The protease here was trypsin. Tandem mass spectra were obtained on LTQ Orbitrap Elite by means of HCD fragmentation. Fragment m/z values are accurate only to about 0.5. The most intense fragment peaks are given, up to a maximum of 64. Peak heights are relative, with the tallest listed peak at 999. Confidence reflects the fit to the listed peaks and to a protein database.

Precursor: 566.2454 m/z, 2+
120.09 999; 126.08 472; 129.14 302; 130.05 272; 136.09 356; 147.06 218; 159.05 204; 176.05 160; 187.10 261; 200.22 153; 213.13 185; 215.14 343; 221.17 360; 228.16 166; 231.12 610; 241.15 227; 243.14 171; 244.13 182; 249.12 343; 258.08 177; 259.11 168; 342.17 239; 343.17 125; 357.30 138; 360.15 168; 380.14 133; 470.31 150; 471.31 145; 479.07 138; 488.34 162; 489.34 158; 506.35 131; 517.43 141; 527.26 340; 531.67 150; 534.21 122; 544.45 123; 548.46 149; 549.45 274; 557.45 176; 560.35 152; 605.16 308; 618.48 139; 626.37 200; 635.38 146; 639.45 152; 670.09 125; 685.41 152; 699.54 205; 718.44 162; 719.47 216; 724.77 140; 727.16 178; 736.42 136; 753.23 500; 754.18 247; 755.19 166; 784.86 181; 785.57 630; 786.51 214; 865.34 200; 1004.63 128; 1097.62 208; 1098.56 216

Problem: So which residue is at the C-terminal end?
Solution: T, that is, threonine.

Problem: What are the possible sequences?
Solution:
#1 FTYDVQEET (very strong)

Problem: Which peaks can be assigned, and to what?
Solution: 136.09: imm. Y; 221.17: a2; 231.12: b2-H2O; 249.12: y2 or b2; 360.15: y3-H2O; 506.35: y4; 527.26: b4; 557.45: prec-H2O++; 605.16: y5; 626.37: b5; 736.42: b6-H2O; 865.34: b7-H2O or y7-H2O

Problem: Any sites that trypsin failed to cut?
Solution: None.